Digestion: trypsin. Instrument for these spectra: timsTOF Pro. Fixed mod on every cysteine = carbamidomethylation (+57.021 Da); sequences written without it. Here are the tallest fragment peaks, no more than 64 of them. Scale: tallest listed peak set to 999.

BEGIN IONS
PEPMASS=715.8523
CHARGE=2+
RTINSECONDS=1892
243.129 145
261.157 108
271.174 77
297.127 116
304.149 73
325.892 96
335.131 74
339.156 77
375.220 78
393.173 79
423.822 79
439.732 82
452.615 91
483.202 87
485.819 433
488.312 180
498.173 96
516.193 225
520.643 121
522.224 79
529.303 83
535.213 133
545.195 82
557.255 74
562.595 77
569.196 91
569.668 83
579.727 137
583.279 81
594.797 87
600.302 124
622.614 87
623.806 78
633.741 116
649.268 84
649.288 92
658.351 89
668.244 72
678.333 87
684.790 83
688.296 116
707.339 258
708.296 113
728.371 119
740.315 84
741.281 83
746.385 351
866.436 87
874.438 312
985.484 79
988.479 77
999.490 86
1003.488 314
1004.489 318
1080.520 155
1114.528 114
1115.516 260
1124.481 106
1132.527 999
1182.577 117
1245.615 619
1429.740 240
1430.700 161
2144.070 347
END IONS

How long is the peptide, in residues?
Residues: 12.

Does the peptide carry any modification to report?
No.

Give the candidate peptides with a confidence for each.
GQIEEQEELVEK
Certainty: high

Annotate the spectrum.
375.220 y3; 488.312 y4; 746.385 y6; 874.438 y7; 1003.488 y8; 1132.527 y9; 1245.615 y10; 557.255 b5; 728.371 y6-H2O; 985.484 y8-H2O; 1114.528 y9-H2O; 1115.516 y9-NH3; 678.333 y11-H2O^2; 271.174 a3; 707.339 p-NH3^2; 516.193 int(EEQE); 1004.489 y8 isotope